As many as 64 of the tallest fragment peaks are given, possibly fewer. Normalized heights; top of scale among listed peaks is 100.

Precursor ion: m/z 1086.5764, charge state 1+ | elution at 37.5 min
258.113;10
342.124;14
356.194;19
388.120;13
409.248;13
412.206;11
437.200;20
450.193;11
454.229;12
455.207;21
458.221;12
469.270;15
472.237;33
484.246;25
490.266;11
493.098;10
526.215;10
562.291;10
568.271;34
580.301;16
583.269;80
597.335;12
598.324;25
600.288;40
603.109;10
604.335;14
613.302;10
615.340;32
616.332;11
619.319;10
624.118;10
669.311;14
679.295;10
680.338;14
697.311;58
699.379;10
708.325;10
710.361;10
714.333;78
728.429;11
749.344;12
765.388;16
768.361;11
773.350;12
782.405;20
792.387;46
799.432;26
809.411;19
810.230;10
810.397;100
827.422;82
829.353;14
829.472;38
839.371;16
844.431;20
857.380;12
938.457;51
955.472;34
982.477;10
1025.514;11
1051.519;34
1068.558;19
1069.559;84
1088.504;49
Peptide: QETLQNLQL
P(correct): 99%
Also possible: none
Chemical formula: C46H79N13O17; Mass error: -2.4 ppm; Share of listed intensity explained: 59%; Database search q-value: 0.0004; Protein: Transcription factor Sp1 (SP1, P08047); Location: 432-440; Species: Homo sapiens; Precursor neutral mass: 1085.569 Da
Marked peaks:
258.113 b2
356.194 int. LQN
454.229 b4-H2O
455.207 b4-NH3
469.270 y4-H2O
472.237 b4
484.246 int. QNLQ
583.269 b5-NH3
598.324 y5-NH3
600.288 b5
615.340 y5
697.311 b6-NH3
714.333 b6
728.429 y6
799.432 a7
809.411 b7-H2O
810.397 b7-NH3
827.422 b7
829.472 y7
938.457 b8-NH3
955.472 b8
1068.558 parent-H2O
1069.559 parent-NH3

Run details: Biological source: Homo sapiens. Conditions of this sample: material: pleural effusion cells; clinical group: epithelioid malignant pleural mesothelioma; extract: HLA class I peptides (W6/32 immunoprecipitation). No enzymatic digestion preceded the measurement of these peptides. Spectrometer: Bruker Daltonics timsTOF series.